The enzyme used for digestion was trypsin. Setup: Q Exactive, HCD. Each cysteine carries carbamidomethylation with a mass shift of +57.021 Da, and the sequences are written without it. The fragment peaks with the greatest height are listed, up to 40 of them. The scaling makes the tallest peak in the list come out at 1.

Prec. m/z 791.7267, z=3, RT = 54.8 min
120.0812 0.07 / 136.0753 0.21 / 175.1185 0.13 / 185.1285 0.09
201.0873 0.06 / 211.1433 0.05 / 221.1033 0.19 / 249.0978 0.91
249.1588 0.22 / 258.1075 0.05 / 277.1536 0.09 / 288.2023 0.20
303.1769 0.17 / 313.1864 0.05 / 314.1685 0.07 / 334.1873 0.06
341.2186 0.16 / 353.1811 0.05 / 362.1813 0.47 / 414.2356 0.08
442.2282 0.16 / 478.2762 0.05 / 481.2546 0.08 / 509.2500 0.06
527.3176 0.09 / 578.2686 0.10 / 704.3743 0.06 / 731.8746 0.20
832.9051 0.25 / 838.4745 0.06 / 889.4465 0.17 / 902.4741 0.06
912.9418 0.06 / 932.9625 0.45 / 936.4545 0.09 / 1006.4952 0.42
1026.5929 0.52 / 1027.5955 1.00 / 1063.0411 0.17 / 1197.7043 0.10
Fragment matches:
  249.0978 b2+
  362.1813 b3+
  932.9625 y15++
  1006.4952 y16++
  832.9051 y13++
  136.0753 immonium Y
  731.8746 y11++
  221.1033 a2+
  1063.0411 y17++
  303.1769 y2+
  889.4465 y14++
  175.1185 y1+
  578.2686 b5-H2O+
  936.4545 y7+
  481.2546 a4+
  120.0812 immonium F
  334.1873 a3+
  509.2500 b4+
  258.1075 EQ internal
Candidate: [-17.0265]-QHLFSISDEQLRPYFPEQR
Probability: 0.99
Alternatives: none in contention
Modifications: cyclisation to pyroglutamate on the N-terminus | Elemental formula: C108H157N29O32 | Monoisotopic mass: 2372.1549 Da | Precursor error: +1.4 ppm | Share of listed intensity explained: 56% | Bond coverage: 9 of 18